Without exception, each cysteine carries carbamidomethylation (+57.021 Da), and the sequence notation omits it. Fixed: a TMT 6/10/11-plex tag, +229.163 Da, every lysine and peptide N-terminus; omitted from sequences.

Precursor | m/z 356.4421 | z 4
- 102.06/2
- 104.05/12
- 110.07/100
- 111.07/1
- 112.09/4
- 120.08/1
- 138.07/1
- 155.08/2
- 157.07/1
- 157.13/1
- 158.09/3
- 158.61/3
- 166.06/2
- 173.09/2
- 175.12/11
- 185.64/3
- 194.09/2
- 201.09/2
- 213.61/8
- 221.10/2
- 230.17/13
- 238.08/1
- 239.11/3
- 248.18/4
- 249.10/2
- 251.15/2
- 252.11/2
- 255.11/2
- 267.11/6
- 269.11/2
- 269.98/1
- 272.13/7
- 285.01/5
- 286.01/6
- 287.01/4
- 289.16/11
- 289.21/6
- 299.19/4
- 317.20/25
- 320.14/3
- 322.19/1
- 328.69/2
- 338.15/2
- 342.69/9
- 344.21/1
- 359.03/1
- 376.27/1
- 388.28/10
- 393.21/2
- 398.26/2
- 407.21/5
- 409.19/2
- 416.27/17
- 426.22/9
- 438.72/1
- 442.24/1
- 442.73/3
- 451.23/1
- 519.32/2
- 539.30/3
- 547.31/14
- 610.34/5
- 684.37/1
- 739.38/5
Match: SVMHEALHNR
Probability correct: 0.99
Modified residues: only the fixed ones
Calculated monoisotopic mass: 1421.7401 Da
Precursor error: -0.5 ppm
Bond coverage: 9 of 9
Precursor neutral mass: 1421.739 Da
Specificity: one end was not made by the enzyme
Order not fixed by the main ion series: none
Fragment ions: y1 (175.12), y2 (289.16), y3 (426.22), y3(2+) (213.61), y4 (539.30), y5 (610.34), y6 (739.38), y7(2+) (438.72), b1 (317.20), b2 (416.27), b3 (547.31), b4 (684.37), b4(2+) (342.69), b5(2+) (407.21), b6(2+) (442.73), y1-NH3 (158.09), y2-NH3 (272.13), y3-NH3 (409.19), b2-H2O (398.26), a1 (289.21), a2 (388.28), a3 (519.32), internal EA-CO (173.09), internal EA (201.09), internal HE-CO (239.11), internal HE-H2O (249.10), internal LH (251.15), internal HN (252.11), internal HE (267.11), internal MH (269.11), internal HEA-H2O (320.14), internal ALH (322.19), internal HEA (338.15), internal HEAL (451.23), E immonium (102.06), M immonium (104.05), H immonium (110.07), R-NH3 immonium (112.09), cleaved tag (230.17)

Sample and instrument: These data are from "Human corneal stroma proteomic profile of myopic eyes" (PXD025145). The sample was taken from Homo sapiens. The protein sample was treated with trypsin for digestion. Instrument: Q Exactive, HCD.